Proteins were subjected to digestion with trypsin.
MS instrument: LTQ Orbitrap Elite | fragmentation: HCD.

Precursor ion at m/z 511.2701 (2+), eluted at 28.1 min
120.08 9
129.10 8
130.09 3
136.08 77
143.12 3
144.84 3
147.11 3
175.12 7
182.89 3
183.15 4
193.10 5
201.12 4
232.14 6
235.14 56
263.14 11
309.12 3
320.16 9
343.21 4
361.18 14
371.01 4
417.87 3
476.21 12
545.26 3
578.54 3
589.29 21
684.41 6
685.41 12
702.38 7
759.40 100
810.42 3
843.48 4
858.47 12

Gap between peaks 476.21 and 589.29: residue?
The two peaks differ by 113.08; this matches leucine or isoleucine (L/I), residue mass 113.08.

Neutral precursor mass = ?
By the relation M = (m/z − 1.00728) × 2, M is 1020.526 Da.

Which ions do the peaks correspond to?
136.08 Imm-Y | 175.12 y1 | 232.14 y2 | 235.14 a2 | 263.14 b2 | 320.16 b3 | 361.18 y3 | 476.21 y4 | 589.29 y5 | 702.38 y6 | 759.40 y7 | 858.47 y8

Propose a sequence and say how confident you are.
YVGLIDEGR
How sure: 0.99

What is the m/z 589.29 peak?
The peak at m/z 589.29 is assigned to y5, which represents the last 5 residues (IDEGR), charge 1+.

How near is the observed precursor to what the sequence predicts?
A theoretical m/z of 511.2693 puts the error at +1.6 ppm.